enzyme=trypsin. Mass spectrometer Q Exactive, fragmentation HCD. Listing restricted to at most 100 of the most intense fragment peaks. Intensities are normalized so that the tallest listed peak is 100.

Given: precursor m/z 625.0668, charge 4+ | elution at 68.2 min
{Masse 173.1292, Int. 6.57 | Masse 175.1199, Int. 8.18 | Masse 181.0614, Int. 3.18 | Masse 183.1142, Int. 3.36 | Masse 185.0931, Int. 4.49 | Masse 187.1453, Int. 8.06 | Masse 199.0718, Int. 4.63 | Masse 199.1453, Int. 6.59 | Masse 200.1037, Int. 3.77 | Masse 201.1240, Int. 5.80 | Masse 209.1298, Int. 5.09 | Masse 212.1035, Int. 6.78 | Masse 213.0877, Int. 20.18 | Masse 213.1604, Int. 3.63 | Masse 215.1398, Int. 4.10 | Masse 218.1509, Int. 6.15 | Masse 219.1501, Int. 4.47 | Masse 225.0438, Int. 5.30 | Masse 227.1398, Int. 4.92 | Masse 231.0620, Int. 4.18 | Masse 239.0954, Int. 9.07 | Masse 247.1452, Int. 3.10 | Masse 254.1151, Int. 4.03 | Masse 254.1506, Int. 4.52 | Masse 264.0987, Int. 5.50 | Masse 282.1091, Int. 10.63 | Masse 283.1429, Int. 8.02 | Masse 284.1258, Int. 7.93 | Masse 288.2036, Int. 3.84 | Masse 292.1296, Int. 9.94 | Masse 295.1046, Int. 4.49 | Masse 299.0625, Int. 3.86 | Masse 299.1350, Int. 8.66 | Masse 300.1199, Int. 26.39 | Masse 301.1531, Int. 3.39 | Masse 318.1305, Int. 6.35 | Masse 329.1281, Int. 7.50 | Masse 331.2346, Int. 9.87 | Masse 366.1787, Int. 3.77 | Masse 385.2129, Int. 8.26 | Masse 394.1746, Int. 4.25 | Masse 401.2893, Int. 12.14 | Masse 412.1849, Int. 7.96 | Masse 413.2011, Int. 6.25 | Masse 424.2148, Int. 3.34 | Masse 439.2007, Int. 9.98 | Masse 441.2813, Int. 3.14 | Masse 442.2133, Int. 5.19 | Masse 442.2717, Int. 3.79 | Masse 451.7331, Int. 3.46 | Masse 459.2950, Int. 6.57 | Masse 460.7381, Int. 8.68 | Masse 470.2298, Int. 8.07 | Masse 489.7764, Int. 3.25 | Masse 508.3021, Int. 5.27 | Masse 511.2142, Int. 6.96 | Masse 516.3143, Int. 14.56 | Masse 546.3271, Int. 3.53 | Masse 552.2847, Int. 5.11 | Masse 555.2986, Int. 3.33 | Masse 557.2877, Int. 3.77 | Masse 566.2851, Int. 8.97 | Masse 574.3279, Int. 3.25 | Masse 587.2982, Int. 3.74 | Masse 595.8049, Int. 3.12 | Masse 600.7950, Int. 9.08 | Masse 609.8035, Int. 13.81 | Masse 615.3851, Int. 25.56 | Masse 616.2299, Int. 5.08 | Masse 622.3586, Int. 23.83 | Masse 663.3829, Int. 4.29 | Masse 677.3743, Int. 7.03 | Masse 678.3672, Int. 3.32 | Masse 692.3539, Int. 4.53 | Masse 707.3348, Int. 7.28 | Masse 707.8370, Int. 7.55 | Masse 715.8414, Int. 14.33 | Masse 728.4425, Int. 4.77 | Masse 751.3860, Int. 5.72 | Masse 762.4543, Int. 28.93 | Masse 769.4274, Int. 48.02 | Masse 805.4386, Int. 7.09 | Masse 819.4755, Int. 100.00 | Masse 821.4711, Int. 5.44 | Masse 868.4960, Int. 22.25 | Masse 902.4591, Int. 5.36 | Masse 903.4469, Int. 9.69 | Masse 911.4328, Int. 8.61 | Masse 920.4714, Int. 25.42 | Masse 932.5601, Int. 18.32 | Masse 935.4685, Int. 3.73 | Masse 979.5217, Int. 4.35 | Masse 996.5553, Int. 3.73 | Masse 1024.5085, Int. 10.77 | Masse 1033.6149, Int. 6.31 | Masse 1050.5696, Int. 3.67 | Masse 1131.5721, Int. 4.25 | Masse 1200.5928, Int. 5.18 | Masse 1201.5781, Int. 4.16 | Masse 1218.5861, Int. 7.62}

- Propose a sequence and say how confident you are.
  {"C(cam)PALLHLDPNSPDAQVFYQLAK": 0.99}

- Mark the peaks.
  y(2) at 218.1509; y(3) at 331.2346; y(4) at 459.2950; y(5) at 622.3586; y(6) at 769.4274; y(6)(2+) at 385.2129; y(7) at 868.4960; y(8) at 996.5553; b(3) at 329.1281; b(4) at 442.2133; b(5) at 555.2986; b(6) at 692.3539; b(7) at 805.4386; b(8) at 920.4714; b(8)(2+) at 460.7381; b(10) at 1131.5721; b(10)(2+) at 566.2851; b(11) at 1218.5861; b(11)(2+) at 609.8035; b(13)(2+) at 715.8414; y(2)-NH3 at 201.1240; y(4)-H2O at 441.2813; y(4)-NH3 at 442.2717; y(8)-NH3 at 979.5217; y(9)-NH3 at 1050.5696; b(8)-H2O at 902.4591; b(8)-H2O(2+) at 451.7331; b(10)-H2O(2+) at 557.2877; b(11)-H2O at 1200.5928; b(11)-NH3 at 1201.5781; b(11)-H2O(2+) at 600.7950; b(13)-NH3(2+) at 707.3348; internal-SPD-H2O at 282.1091; internal-PDA at 284.1258; internal-PNS at 299.1350; internal-SPD at 300.1199; internal-HLD at 366.1787; internal-PDAQ at 412.1849; internal-FYQ at 439.2007; internal-PNSPD at 511.2142; internal-FYQL at 552.2847; b(13)-NH3(2+) iso1 at 707.8370
Probably co-isolated: ESTLGFVDLLR, 2+, precursor 625.34. Ions: y(1) at 175.1199; y(2) at 288.2036; b(3) at 318.1305; y(3) at 401.2893; y(4) at 516.3143; y(5) at 615.3851; y(6) at 762.4543; y(7) at 819.4755; y(8) at 932.5601